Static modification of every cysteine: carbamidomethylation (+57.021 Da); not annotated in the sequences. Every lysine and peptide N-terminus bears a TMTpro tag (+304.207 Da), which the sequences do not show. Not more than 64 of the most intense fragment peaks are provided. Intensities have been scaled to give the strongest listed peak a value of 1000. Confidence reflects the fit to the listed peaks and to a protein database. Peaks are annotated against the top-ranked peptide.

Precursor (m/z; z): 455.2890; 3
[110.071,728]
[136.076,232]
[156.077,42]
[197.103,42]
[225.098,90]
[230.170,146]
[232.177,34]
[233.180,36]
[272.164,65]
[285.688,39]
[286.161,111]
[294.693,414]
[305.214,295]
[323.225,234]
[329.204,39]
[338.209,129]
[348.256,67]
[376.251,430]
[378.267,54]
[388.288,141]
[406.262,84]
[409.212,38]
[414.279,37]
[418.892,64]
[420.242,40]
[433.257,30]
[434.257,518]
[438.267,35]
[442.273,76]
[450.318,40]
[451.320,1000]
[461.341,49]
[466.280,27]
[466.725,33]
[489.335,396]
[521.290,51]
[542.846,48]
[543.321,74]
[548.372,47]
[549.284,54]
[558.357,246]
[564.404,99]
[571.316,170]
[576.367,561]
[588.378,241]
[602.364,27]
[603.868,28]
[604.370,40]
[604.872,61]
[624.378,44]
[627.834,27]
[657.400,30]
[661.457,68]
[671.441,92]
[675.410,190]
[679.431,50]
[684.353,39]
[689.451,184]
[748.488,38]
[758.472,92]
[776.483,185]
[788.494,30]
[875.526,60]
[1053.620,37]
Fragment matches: imm. H = 110.071 | int SH-CO = 197.103 | int SH = 225.098 | y2++ = 294.693 | tag ion = 305.214 | y3-H2O++ = 329.204 | y3++ = 338.209 | a1 = 348.256 | b1 = 376.251 | y5++ = 438.267 | y1 = 451.320 | a2 = 461.341 | b2 = 489.335 | a3 = 548.372 | b3-H2O = 558.357 | b3 = 576.367 | y2 = 588.378 | y3-H2O = 657.400 | a4 = 661.457 | b4-H2O = 671.441 | y3 = 675.410 | b4 = 689.451 | a5 = 748.488 | b5-H2O = 758.472 | b5 = 776.483 | y4 = 788.494 | y5 = 875.526
Putative IDs:
1. AISLSHK | 0.99
Modified residues: only the fixed ones
Calculated monoisotopic mass: 1362.8480 Da
Precursor mass error: -2.1 ppm
Intensity explained: 66%
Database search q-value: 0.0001

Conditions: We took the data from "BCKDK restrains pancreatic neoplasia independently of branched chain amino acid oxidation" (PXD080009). The sample material stems from Mus musculus. Mouse pancreas tissue from a KRAS G12D PanIN model was analysed to study the role of BCKDK and BCKDH complex loss in pancreatic neoplasia. Phosphopeptides were enriched and quantified with TMT 16-plex labelling. Experimental condition: material: pancreas tissue; extract: phosphopeptide enrichment (Fe-NTA). Digestion: trypsin. These are HCD spectra acquired on Orbitrap Fusion Lumos.